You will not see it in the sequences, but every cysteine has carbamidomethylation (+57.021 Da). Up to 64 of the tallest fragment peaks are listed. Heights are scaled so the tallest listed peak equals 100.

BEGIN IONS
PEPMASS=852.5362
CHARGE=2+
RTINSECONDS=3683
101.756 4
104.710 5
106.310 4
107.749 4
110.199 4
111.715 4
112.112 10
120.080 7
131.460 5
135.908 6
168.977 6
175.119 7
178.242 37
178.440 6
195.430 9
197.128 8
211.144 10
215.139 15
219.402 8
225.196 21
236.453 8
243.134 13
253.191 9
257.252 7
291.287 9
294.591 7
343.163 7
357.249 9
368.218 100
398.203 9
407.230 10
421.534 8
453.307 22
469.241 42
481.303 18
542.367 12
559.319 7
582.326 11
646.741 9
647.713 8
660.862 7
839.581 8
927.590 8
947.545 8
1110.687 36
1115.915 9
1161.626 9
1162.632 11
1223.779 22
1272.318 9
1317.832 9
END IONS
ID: (+26)-LLDIIGDVALIGKPIK 0.35
Annotated peaks:
ion	m/z
a1	112.112
a2	225.196
b2	253.191
int GDVA	343.163
y3	357.249
b3	368.218
a4	453.307
b4	481.303
y5	542.367
y8	839.581
y11	1110.687
y12	1223.779

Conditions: Organism(s): Prevotella intermedia ATCC 25611 = DSM 20706. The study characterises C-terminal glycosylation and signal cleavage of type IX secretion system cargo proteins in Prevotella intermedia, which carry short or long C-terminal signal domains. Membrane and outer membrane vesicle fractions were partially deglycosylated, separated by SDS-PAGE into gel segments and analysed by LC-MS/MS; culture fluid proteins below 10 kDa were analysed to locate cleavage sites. Sample conditions: strain: ATCC 25611; medium: brain-heart infusion and tryptic soy broth with hemin, vitamin K and cysteine; time: 24 h growth. Digestion protease: trypsin. Mass spectrometer used: Orbitrap Fusion Lumos.